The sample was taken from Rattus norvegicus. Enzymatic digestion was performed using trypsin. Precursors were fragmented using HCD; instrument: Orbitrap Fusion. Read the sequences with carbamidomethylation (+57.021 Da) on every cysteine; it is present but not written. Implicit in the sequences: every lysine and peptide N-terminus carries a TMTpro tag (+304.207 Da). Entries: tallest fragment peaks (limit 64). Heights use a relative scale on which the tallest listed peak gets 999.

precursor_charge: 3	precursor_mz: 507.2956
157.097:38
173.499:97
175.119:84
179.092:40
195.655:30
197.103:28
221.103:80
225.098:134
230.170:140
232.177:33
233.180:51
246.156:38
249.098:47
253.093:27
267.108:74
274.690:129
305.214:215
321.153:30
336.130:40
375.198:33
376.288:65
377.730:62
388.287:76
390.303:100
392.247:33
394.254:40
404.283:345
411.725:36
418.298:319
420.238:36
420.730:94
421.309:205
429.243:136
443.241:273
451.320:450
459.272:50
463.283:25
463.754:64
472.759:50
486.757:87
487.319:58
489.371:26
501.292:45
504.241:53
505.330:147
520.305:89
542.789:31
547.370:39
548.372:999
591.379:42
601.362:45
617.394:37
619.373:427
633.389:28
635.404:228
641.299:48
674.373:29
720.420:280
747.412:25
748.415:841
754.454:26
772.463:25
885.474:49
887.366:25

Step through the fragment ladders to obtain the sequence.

Precursor neutral mass is 1518.865 Da (m/z 507.2956, charge state 3+).

From the C-terminus, the y series, with water plus one proton (19.018) as its origin:
y1 451.320: +432.302 = K(+304.21)
y2 548.372: +97.052 = P
y3 635.404: +87.032 = S
y4 772.463: +137.059 = H
Subtracting the last y ion from MH+: 747.41 = a stretch of undetermined residues

Start at 1.007 (a proton) and follow the b series from the N-terminus:
b1 418.298: +417.291 = L/I with the terminal +304.21
b2 505.330: +87.032 = S
b3 619.373: +114.043 = N
b4 748.415: +129.042 = E
b5 885.474: +137.059 = H
Last b ion to whole peptide (MH+, less water): 616.39 = a stretch of undetermined residues

The matching peptide is ISNEHSPK; 1518.865 Da is its calculated mass. The masses do not tell L from I, so that choice is not read from the ladders.

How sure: very high, 99%
Matched peaks:
548.372 y(2)
748.415 b(4)
451.320 y(1)
619.373 b(3)
418.298 b(1)
720.420 a(4)
443.241 b(5)²⁺
635.404 y(3)
305.214 intact tag
505.330 b(2)
225.098 int. HS
274.690 y(2)²⁺
390.303 a(1)
486.757 b(6)²⁺
267.108 int. EH
377.730 y(4)-H2O²⁺
487.319 b(2)-H2O
885.474 b(5)
249.098 int. EH-H2O
501.292 p-H2O³⁺
601.362 b(3)-H2O
591.379 a(3)
617.394 y(3)-H2O
542.789 y(7)-H2O²⁺
197.103 int. HS-CO
754.454 y(4)-H2O
772.463 y(4)